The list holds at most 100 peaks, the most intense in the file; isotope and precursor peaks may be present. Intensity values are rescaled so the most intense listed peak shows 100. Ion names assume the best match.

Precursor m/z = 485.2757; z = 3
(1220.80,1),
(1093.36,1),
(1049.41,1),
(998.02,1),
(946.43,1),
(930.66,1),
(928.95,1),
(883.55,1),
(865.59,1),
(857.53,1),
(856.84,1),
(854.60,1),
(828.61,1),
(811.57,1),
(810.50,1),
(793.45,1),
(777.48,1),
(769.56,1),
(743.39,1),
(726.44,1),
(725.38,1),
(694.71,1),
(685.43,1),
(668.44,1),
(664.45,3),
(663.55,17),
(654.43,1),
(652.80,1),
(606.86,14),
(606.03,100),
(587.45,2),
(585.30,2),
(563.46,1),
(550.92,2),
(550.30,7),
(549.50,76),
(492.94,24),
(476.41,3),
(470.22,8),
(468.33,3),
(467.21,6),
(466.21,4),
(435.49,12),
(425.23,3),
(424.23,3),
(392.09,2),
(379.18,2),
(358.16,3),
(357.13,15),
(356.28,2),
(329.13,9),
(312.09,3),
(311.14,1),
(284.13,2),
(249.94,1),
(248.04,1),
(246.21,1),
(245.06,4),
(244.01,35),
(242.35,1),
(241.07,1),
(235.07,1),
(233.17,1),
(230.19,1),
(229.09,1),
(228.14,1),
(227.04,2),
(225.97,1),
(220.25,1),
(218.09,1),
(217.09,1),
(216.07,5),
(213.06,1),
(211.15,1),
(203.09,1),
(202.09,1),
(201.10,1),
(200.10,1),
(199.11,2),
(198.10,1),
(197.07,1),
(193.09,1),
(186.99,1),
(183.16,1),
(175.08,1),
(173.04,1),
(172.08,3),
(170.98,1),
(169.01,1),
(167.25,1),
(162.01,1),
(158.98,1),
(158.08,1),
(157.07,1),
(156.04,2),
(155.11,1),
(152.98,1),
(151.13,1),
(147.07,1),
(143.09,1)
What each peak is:
356.28 → y6++
392.09 → y7++ +A
435.49 → y8++ +S
492.94 → y9++ +D
549.50 → y10++ +L
606.03 → y11++ +I
663.55 → y12++ +D
244.01 → b2 +(cam)-AD
357.13 → b3 +I
470.22 → b4 +L
312.09 → y3-NH3
467.21 → y4-H2O
476.41 → b9-H2O++
216.07 → a2
329.13 → y3 or a3
358.16 → b3 13C
Rank 1: (cam)-ADILDSALLRPGR
Match confidence: leaning, 80%
Close rivals: AD(cam)ILDSALLRPGR (doubtful, 5%); something unlisted (doubtful, 15%)
Too few site-determining ions to place the modification firmly.
Observed mass: 1452.805 Da

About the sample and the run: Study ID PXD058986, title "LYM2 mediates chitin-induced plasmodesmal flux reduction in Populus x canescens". Sample organism: Populus tremula x Populus alba. Recorded for this sample: strain: INRA 717-1B4; material: leaf; extract: chitin bead affinity pull-down, SDS-PAGE gel slice in-gel tryptic digest. Digested with trypsin. Mass spectrometer: LTQ Orbitrap Velos. Low-resolution MS/MS; allow 0.5 m/z on fragment masses.